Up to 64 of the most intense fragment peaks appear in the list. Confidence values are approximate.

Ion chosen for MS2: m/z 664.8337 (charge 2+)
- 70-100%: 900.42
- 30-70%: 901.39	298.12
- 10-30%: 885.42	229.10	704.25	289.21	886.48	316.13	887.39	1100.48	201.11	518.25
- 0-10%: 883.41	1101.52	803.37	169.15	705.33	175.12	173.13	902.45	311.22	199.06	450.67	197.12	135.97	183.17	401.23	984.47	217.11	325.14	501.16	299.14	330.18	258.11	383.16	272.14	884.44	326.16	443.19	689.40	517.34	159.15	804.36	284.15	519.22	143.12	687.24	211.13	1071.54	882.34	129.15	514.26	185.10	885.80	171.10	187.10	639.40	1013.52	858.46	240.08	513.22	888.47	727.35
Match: VESIPVWNDNR
Confidence: 0.99
Share of listed intensity explained: 65% | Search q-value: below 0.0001 | From protein: Phosphoenolpyruvate carboxylase (ppc, Q117S5) | Location: 144-154 | Observed mass: 1327.653 Da
Interpreted peaks: y7 (900.42); y7+i (901.39); b3-H2O (298.12); b2 (229.10); y5 (704.25); y2 (289.21); b3 (316.13); y9 (1100.48); a2 (201.11); y4 (518.25); y7-NH3 (883.41); y9+i (1101.52); y6 (803.37); y5+i (705.33); y1 (175.12); y7^2 (450.67); a4 (401.23); y4-NH3 (501.16); y2-NH3 (272.14); y7-NH3+i (884.44); immonium W (159.15); y6+i (804.36); y4+i (519.22); y5-NH3 (687.24); b2-H2O (211.13); y7-H2O (882.34); y8 (1013.52)

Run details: In terms of species, the sample is from Trichodesmium erythraeum IMS101. Conditions of this sample: strain: IMS101. The proteins had been digested by trypsin. Instrument for these spectra: Orbitrap Fusion. Low-resolution MS/MS; allow 0.5 m/z on fragment masses.